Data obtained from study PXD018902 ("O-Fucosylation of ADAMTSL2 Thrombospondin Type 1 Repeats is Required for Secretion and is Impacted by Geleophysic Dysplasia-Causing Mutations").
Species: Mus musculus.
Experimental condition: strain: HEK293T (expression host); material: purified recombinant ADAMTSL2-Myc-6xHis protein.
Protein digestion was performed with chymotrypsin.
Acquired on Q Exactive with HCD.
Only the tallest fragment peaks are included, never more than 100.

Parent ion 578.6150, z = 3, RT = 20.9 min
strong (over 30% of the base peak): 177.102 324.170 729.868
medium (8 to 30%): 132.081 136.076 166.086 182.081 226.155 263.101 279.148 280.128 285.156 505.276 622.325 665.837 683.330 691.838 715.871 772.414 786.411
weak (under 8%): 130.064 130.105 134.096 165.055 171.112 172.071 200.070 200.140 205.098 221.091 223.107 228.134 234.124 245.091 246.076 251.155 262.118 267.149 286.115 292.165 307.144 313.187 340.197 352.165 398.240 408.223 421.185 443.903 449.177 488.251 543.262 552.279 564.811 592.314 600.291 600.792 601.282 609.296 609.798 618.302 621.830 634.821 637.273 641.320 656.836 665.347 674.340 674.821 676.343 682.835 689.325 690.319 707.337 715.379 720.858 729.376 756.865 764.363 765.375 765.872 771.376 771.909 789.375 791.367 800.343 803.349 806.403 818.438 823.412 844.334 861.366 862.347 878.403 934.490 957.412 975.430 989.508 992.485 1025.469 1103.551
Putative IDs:
1) [Carbamidomethyl]-FFNGNYKVDSPKNF (prob. 90%)
Calculated monoisotopic mass: 1732.8209 Da
Matched intensity: 47%
Bond coverage: 12 of 13
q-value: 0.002
Neutral mass: 1732.823 Da
Annotation: imm Y = 136.076, y1 = 166.086, int. NG = 172.071, a1 = 177.102, b1 = 205.098, int. PK = 226.155, y2-H2O = 262.118, y2-NH3 = 263.101, y2 = 280.128, int. NGN = 286.115, int. YK = 292.165, int. SPK = 313.187, a2 = 324.170, int. PKN = 340.197, b2 = 352.165, y3 = 408.223, b3-NH3 = 449.177, y4-NH3 = 488.251, y4 = 505.276, y5 = 592.314, y11++ = 634.821, b5 = 637.273, y12-H2O++ = 682.835, y12-NH3++ = 683.330, y6-H2O = 689.325, y6-NH3 = 690.319, y12++ = 691.838, y6 = 707.337, y13-NH3++ = 756.865, y13++ = 765.375, y13++ isotope = 765.872, y7-NH3 = 789.375, b6 = 800.343, y7 = 806.403, y8 = 934.490